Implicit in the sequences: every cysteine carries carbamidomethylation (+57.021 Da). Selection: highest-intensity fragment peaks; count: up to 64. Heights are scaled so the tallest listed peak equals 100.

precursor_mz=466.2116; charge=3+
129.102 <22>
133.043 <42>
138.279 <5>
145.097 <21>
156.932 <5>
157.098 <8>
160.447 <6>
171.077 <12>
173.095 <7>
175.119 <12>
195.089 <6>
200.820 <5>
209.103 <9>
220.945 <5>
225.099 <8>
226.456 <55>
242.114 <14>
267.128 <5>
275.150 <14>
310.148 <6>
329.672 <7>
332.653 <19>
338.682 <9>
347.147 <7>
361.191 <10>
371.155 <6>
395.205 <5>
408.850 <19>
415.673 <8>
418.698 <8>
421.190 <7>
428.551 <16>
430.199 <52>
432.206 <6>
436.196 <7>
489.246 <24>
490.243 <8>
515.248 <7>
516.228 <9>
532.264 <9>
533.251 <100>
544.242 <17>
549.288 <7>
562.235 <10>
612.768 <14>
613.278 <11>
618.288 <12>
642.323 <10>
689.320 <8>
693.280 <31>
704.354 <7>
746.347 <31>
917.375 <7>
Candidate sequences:
- TAHGISHCPTCR, 0.99
Calculated monoisotopic mass: 1395.6136 Da
Error: -0.4 ppm
Matched intensity: 44%
Bond coverage: 8 of 11
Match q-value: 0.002
Source protein: Basement membrane-specific heparan sulfate proteoglycan core protein (HSPG2, P98160)
Protein positions: 3838-3849
Species: Homo sapiens
Neutral mass: 1395.613 Da
Cleavage: one end was not made by the enzyme
Order not shown by the fragments: T1-A2, G4-I5, T10-C11
Fragment ions:
129.102 <22> = n/a
133.043 <42> = immonium C(cam)
138.279 <5> = n/a
145.097 <21> = a2
156.932 <5> = n/a
157.098 <8> = n/a
160.447 <6> = n/a
171.077 <12> = n/a
173.095 <7> = b2
175.119 <12> = y1
195.089 <6> = n/a
200.820 <5> = n/a
209.103 <9> = n/a
220.945 <5> = n/a
225.099 <8> = n/a
226.456 <55> = n/a
242.114 <14> = n/a
267.128 <5> = y4^2
275.150 <14> = n/a
310.148 <6> = b3
329.672 <7> = n/a
332.653 <19> = n/a
338.682 <9> = n/a
347.147 <7> = y5^2
361.191 <10> = n/a
371.155 <6> = n/a
395.205 <5> = internal HGIS
408.850 <19> = y10^3
415.673 <8> = y6^2
418.698 <8> = n/a
421.190 <7> = n/a
428.551 <16> = n/a
430.199 <52> = n/a
432.206 <6> = n/a
436.196 <7> = y3
489.246 <24> = n/a
490.243 <8> = n/a
515.248 <7> = y4-H2O
516.228 <9> = y4-NH3
532.264 <9> = n/a
533.251 <100> = y4
544.242 <17> = y9^2
549.288 <7> = b6-H2O
562.235 <10> = n/a
612.768 <14> = y10^2
613.278 <11> = n/a
618.288 <12> = n/a
642.323 <10> = n/a
689.320 <8> = n/a
693.280 <31> = y5
704.354 <7> = b7
746.347 <31> = n/a
917.375 <7> = y7

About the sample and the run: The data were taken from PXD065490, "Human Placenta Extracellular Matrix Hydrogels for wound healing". The sample material stems from Homo sapiens. Protease for the digest: trypsin. The mass spectrometer used for acquisition was Orbitrap Exploris 480.